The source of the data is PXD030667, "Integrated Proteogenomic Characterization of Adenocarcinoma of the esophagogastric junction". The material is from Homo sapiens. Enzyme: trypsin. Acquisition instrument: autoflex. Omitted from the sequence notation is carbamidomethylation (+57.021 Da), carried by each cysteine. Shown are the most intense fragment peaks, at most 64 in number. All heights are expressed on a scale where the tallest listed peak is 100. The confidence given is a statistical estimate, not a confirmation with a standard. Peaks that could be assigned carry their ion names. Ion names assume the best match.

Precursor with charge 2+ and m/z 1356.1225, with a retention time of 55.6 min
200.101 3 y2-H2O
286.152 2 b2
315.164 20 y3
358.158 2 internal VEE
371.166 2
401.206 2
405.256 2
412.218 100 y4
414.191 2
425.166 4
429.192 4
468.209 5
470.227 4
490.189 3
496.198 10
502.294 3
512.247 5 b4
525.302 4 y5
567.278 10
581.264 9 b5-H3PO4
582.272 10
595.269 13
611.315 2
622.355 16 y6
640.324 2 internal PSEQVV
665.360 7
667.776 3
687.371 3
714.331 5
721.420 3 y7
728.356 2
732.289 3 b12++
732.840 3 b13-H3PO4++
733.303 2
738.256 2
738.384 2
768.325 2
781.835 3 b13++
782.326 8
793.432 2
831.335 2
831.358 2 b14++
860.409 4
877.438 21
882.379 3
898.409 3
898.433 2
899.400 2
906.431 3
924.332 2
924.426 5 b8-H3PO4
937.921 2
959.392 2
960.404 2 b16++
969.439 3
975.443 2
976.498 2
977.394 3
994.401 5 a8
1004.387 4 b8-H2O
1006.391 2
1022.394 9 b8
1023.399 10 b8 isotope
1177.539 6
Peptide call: ERPES(ph)PM(ox)VPSEQVVEEAVPLPPQA (99%)
PTMs: phosphorylation on S5 and oxidation on M7 | Elemental formula: C114H184N29O43PS | Calculated monoisotopic mass: 2710.2561 Da | Precursor error: -9.5 ppm | Intensity explained: 54% | Backbone bonds with an ion: 12 of 23 | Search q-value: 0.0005 | Source protein: FK506-binding protein 15 (FKBP15, Q5T1M5) | Location: 975-998 | Organism: Homo sapiens | Cleavage: one end was not made by the enzyme | Stretches of unproven order: E1-R2, P3-E4, S5-V8, P9-Q12, P22-A24